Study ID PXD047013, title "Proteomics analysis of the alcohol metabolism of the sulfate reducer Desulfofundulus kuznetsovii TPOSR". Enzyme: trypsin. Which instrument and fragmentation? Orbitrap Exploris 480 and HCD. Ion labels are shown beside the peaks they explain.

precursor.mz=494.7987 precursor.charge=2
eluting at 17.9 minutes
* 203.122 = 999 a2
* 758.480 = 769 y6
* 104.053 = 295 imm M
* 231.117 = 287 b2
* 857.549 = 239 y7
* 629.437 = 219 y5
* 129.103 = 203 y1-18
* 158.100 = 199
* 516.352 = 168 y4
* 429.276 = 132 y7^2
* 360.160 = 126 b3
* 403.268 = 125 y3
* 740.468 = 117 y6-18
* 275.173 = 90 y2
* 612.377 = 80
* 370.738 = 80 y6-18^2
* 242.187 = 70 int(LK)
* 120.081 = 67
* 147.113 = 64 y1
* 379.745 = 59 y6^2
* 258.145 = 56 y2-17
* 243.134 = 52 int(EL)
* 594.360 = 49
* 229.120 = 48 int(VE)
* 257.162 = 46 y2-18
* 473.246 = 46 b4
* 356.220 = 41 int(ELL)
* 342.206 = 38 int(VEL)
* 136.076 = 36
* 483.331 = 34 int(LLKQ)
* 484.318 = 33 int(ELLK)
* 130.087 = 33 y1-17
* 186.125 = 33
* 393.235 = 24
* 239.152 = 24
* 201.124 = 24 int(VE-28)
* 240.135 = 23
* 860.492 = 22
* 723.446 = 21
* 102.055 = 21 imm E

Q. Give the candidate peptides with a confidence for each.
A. MVELLKQK (confidence 99%)

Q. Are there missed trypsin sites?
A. missed=1; after K6.

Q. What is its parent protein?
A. ATP synthase subunit alpha (atpA, A0A6N7IV09, Desulfofundulus thermobenzoicus), residues 422 to 429 (not unique: other genes encoding it, 1).